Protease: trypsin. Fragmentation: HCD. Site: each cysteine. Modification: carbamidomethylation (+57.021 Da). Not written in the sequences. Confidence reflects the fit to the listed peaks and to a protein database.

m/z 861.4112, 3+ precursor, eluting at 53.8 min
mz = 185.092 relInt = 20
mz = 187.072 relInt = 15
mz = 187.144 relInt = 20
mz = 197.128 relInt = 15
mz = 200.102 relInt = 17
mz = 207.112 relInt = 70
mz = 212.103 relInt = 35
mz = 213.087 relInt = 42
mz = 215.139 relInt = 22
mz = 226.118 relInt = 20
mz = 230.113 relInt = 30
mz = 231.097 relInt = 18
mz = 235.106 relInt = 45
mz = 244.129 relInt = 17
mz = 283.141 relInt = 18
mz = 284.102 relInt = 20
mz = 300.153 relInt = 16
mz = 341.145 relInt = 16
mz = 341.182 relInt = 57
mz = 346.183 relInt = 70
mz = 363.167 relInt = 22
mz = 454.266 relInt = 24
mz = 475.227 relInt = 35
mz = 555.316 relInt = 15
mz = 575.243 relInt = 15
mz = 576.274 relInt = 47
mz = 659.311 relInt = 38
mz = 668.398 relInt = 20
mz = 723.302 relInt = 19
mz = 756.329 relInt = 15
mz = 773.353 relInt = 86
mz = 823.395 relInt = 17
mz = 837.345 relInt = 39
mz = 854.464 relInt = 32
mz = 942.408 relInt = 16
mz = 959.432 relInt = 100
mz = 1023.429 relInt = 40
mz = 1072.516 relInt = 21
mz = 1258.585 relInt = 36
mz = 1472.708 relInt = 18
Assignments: {"207.112": "a2", "235.106": "b2", "300.153": "internal LGE", "341.182": "internal PDK", "346.183": "y3", "363.167": "b3", "454.266": "internal PDKL", "475.227": "y4", "555.316": "internal PDKLT", "575.243": "b5-H2O", "576.274": "y5", "659.311": "y6-CH4SO", "668.398": "internal PDKLTL", "723.302": "y6", "773.353": "y7-CH4SO", "837.345": "y7", "959.432": "y8-CH4SO", "1023.429": "y8", "1072.516": "y9-CH4SO", "1258.585": "y11-CH4SO", "1472.708": "y13-CH4SO"}
What it could be:
1. YAQTEPDKLTLGEIWNM(+15.99)TEGNR [90%]
Precursor error: -0.0 ppm | Cleavages seen: 8 of 21 | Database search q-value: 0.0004 | Residues the ladder does not order: Y1-A2, T4-I14, G20-R22